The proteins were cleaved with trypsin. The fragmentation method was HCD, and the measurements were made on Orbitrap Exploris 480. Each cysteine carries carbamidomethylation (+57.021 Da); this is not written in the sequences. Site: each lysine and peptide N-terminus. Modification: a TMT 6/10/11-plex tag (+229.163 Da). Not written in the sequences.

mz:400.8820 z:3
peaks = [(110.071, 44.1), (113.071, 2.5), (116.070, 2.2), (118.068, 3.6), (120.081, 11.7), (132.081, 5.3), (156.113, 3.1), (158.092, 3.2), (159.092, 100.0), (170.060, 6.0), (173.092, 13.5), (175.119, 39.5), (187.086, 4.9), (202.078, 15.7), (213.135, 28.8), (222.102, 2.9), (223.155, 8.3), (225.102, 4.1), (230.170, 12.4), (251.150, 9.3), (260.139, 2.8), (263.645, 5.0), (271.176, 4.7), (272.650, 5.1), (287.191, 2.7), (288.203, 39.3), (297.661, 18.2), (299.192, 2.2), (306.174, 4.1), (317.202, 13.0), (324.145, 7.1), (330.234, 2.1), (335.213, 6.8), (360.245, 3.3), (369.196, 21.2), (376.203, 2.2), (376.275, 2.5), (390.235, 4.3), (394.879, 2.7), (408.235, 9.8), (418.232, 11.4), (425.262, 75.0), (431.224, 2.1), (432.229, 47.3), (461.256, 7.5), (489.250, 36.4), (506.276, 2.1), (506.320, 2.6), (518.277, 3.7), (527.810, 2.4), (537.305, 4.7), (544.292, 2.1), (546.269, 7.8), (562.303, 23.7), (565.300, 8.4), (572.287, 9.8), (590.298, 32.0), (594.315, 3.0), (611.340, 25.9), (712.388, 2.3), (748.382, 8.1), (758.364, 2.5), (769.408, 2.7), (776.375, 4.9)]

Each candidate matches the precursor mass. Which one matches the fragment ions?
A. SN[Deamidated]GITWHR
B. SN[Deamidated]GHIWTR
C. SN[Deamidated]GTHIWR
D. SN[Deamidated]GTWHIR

D
The b and y ions that match come to 6 for A, 6 for B, 9 for C and 13 for D.

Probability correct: 0.99
Explained peaks: imm H at 110.071, y(1)-NH3 at 158.092, imm W at 159.092, y(1) at 175.119, y(3)^2 at 213.135, HI-CO internal at 223.155, tag ion at 230.170, HI internal at 251.150, y(2)-NH3 at 271.176, y(2) at 288.203, y(4)-NH3^2 at 297.661, y(4)^2 at 306.174, b(1) at 317.202, WH internal at 324.145, y(6)-H2O^2 at 376.203, precursor-H2O^3 at 394.879, y(3)-NH3 at 408.235, y(3) at 425.262, b(2) at 432.229, a(3) at 461.256, b(3) at 489.250, a(4) at 562.303, b(4)-H2O at 572.287, b(4) at 590.298, y(4)-NH3 at 594.315, y(4) at 611.340, y(5) at 712.388, a(5) at 748.382, b(5)-H2O at 758.364, y(6) at 769.408, b(5) at 776.375